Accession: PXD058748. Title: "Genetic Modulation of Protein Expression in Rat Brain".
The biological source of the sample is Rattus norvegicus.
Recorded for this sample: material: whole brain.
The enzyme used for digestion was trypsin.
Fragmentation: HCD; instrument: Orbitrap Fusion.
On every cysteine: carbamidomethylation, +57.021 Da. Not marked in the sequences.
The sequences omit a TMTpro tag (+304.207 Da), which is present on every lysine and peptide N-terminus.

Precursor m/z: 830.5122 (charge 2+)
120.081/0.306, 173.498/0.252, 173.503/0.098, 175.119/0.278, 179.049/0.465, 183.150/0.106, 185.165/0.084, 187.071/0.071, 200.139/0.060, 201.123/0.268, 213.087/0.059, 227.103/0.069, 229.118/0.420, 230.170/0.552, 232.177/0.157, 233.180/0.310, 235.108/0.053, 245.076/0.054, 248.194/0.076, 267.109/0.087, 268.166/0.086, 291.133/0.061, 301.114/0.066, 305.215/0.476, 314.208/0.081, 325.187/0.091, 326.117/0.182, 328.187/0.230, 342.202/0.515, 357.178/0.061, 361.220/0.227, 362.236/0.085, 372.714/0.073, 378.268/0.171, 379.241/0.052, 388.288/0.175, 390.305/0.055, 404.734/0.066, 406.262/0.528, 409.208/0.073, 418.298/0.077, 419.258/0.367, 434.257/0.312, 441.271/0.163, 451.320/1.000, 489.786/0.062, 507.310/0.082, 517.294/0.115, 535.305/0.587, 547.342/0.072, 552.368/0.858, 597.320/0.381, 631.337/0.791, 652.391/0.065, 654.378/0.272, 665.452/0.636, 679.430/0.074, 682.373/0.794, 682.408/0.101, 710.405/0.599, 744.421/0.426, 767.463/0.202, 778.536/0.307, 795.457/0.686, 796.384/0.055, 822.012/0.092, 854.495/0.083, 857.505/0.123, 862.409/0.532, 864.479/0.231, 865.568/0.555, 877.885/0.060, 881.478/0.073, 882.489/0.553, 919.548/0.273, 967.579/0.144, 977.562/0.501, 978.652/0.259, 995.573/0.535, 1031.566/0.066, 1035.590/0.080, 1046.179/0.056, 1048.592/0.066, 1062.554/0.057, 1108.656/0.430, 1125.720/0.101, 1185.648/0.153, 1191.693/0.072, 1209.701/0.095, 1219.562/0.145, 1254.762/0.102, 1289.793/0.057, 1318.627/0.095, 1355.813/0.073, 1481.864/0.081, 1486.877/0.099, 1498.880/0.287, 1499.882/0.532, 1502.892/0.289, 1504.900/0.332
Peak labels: 451.320 [y1], 552.368 [y2], 682.373 [b3], 795.457 [b4], 665.452 [y3], 535.305 [b2], 865.568 [y5], 882.489 [b5], 995.573 [b6], 406.262 [b1], 977.562 [b6-H2O], 305.215 [whole tag], 1108.656 [b7], 778.536 [y4], 120.081 [imm(F)], 654.378 [a3], 201.123 [internal LS], 978.652 [y6], 864.479 [b5-H2O], 767.463 [a4], 378.268 [a1], 967.579 [a6], 517.294 [b2-H2O], 1254.762 [y8], 1125.720 [y7], 1209.701 [b8], 854.495 [a5], 507.310 [a2], 314.208 [internal LSL], 1191.693 [b8-H2O]
Call: TEFLSLLTK, probability 99%
Formula: C65[13C]14H132N12[15N]4O21 | Monoisotopic mass: 1659.0104 Da | Error: -0.3 ppm | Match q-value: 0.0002